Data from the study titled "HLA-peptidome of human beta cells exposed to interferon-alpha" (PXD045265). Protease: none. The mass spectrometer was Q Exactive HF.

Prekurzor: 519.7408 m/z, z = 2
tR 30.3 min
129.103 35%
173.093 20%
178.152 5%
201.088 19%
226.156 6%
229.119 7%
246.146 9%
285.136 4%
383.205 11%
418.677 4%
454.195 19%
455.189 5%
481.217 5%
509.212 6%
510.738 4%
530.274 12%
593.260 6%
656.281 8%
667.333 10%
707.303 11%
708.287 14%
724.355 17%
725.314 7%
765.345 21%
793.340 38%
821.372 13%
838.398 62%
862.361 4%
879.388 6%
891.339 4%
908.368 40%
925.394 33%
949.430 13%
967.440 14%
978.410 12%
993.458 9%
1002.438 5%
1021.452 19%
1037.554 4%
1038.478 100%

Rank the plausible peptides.
AENGHFHNL (confident, 99%)

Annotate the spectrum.
173.09 is a2+; 201.09 is b2+; 229.12 is y2-NH3+; 246.15 is y2+; 285.14 is internal HF; 383.21 is y3+; 454.20 is b8++; 481.22 is a5+; 509.21 is b5+; 510.74 is parent-H2O++; 530.27 is y4+; 656.28 is b6+; 667.33 is y5+; 724.36 is y6+; 765.35 is a7+; 793.34 is b7+; 821.37 is y7-NH3+; 838.40 is y7+; 949.43 is y8-H2O+; 967.44 is y8+; 1038.48 is parent+

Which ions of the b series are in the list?
b2, b5, b6, b7 and b8.

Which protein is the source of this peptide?
GDNF-inducible zinc finger protein 1 (GZF1, Q9H116), residues 642 to 650.

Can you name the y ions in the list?
y2, y3, y4, y5, y6, y7 and y8.